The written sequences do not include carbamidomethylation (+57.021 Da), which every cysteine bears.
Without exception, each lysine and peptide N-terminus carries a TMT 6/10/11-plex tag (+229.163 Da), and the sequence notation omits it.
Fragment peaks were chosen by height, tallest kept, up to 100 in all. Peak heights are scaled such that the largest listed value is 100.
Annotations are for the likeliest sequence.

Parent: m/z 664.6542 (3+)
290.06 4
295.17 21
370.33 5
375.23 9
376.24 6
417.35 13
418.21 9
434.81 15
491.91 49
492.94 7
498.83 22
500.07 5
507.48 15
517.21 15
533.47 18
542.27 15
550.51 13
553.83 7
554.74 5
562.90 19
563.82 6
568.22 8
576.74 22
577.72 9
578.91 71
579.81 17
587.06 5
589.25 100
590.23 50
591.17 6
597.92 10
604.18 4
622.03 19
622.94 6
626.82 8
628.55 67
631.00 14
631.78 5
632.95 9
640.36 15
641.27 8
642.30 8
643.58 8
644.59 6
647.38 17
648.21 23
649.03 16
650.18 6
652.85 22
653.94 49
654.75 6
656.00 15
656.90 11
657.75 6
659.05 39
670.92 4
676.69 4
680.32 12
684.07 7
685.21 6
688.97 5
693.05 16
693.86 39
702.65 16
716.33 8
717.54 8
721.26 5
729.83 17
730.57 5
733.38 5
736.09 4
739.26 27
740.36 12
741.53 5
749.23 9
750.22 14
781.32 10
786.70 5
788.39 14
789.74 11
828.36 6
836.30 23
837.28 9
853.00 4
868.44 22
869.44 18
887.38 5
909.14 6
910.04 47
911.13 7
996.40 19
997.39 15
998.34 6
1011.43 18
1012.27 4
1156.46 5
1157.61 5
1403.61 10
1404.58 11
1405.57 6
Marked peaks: 295.17: y5^2+, 375.23: y6^2+, 491.91: y4, 492.94: y4 M+1, 498.83: y8^2+ or b7^2+, 562.90: y9^2+, 578.91: b8^2+, 589.25: y5, 590.23: y5 M+1, 640.36: b4, 676.69: y11^2+, 702.65: b10^2+, 739.26: b5, 740.36: b5 M+1, 749.23: y6, 836.30: y7, 837.28: y7 M+1, 868.44: b6, 996.40: y8 or b7, 1156.46: b8, 1403.61: b10
Best match: PALEVEQCSCPPGYR, near certain
Formula: C82[13C]4H135N22[15N]O27S2 | Theoretical neutral mass: 1990.9444 Da | Precursor error: -1.8 ppm | Matched intensity: 35% | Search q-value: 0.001 | Protein match: Basement membrane-specific heparan sulfate proteoglycan core protein (HSPG2, P98160) | Taxon: Homo sapiens | Specificity: one end was not made by the enzyme | Residues whose order the peaks leave open: P1-E4, Q7-C8, P12-R15

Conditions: The sample originates from Homo sapiens. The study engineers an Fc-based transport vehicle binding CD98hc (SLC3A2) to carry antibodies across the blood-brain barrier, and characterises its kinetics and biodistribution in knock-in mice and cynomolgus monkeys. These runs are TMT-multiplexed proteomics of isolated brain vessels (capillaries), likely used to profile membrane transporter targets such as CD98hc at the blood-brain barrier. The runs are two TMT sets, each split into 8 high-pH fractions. Digest: trypsin. Instrument = Orbitrap Fusion; fragmentation = CID. Low-resolution MS/MS; allow 0.5 m/z on fragment masses.